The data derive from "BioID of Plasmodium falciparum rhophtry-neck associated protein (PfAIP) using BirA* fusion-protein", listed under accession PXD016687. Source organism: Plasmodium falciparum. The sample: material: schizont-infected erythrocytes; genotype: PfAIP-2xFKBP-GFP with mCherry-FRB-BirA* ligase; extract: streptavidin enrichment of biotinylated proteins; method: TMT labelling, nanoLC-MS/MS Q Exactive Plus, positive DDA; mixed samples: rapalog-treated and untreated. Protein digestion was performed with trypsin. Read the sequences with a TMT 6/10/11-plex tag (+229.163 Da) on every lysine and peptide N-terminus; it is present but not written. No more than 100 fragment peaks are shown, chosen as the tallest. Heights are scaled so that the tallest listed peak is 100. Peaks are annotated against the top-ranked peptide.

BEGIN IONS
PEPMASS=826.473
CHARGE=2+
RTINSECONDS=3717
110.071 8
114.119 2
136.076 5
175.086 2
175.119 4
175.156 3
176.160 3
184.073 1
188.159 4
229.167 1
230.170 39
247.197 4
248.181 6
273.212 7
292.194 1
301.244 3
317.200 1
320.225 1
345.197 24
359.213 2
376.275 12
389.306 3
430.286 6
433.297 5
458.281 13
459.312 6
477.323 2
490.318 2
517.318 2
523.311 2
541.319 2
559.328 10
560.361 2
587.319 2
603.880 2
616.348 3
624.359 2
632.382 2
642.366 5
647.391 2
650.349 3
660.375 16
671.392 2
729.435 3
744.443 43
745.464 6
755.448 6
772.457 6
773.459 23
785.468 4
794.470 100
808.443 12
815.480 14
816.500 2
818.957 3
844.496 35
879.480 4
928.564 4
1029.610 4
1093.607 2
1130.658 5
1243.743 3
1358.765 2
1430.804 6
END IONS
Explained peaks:
230.17,tag ion
317.20,a1
345.20,b1
376.28,y1
430.29,a2
458.28,b2
459.31,y2-CH4SO
523.31,y2
541.32,b3-H2O
559.33,b3
560.36,y3-CH4SO
624.36,y3
632.38,a4
642.37,b4-H2O
647.39,y4-CH4SO
660.38,b4
744.44,y5-CH4SO
745.46,a5
755.45,b5-H2O
773.46,b5
794.47,parent-CH4SO++
808.44,y5
815.48,y6-CH4SO
816.50,a6
844.50,b6
879.48,y6
928.56,y7-CH4SO
1029.61,y8-CH4SO
1093.61,y8
1130.66,y9-CH4SO
1243.74,y10-CH4SO
Match: DITTLAPSTM[Oxidation]K
Assignment confidence: very strong
Also possible: n/a
Formula: C66[13C]8H128N14[15N]2O23S
Protein match: Actin-1 (ACT1, Q8I4X0)
Protein positions: 317-327
Organism: Plasmodium falciparum